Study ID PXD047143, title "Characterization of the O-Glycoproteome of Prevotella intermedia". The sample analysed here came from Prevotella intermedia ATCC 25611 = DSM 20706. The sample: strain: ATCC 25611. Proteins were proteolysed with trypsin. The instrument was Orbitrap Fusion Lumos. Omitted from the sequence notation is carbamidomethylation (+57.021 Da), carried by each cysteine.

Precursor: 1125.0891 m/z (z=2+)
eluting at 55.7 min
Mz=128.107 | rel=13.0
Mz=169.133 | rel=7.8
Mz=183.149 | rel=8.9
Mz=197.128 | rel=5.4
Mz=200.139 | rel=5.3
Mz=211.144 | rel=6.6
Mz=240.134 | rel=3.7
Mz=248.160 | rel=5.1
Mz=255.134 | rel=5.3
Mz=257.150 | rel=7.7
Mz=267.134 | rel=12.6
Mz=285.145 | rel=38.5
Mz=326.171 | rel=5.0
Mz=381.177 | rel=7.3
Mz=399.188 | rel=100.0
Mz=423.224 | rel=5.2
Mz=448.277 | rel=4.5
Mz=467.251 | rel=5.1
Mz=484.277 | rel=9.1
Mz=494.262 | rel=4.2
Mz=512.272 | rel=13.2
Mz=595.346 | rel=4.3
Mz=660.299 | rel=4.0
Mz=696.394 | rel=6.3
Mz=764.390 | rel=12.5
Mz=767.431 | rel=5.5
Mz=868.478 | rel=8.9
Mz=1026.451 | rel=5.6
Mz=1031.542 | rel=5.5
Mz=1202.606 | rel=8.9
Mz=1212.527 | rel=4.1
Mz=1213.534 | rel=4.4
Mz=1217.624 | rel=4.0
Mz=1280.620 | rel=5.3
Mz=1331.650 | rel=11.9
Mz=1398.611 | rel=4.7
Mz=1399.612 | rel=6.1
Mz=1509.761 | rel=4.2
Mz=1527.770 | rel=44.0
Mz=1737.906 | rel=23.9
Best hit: [+42.0106]-LENIPIPVEGNYTATFTVTK
Chance of being right: 80%
Other possibilities: n/a
Measured neutral mass: 2248.164 Da
Annotation: 128.107: a1, 169.133: PV-CO internal, 183.149: IP-CO internal, 197.128: PV internal, 211.144: IP internal, 248.160: y2, 257.150: a2, 267.134: b2-H2O, 285.145: b2, 326.171: PVE internal, 381.177: b3-H2O, 399.188: b3, 448.277: y4, 484.277: a4, 494.262: b4-H2O, 512.272: b4, 595.346: y5, 660.299: PVEGNY internal, 696.394: y6, 764.390: y14++, 767.431: y7, 868.478: y8, 1031.542: y9, 1202.606: y11, 1331.650: y12, 1509.761: y14-H2O, 1527.770: y14, 1737.906: y16